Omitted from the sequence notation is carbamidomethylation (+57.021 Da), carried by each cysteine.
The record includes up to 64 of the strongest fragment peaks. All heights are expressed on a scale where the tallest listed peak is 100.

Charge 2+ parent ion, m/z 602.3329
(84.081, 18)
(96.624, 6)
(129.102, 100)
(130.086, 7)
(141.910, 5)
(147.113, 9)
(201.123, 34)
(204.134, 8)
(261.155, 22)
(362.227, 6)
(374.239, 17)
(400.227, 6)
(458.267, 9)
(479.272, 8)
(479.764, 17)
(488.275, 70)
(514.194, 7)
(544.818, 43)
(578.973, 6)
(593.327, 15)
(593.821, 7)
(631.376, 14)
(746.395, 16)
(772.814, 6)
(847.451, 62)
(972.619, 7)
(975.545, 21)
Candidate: DIKTDKEIGGK
Certainty: high
Precursor error: +0.5 ppm | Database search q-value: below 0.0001 | Taxon: Bacillus atrophaeus
Peak labels: imm. K-NH3 (84.081); y1-H2O (129.102); y1-NH3 (130.086); y1 (147.113); a2 (201.123); y2 (204.134); y3 (261.155); y4 (374.239); y9-H2O++ (479.272); y9-NH3++ (479.764); y9++ (488.275); y10++ (544.818); prec-H2O++ (593.327); prec-NH3++ (593.821); y6 (631.376); y8 (847.451); y9 (975.545)

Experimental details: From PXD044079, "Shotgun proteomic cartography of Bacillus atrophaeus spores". Species sampled: Bacillus atrophaeus ATCC 9372. Recorded for this sample: strain: ATCC 9372; material: spores; extract: SDS-PAGE single band, trypsin digest. Peptides were generated by digestion with trypsin. Spectrometer: Q Exactive HF.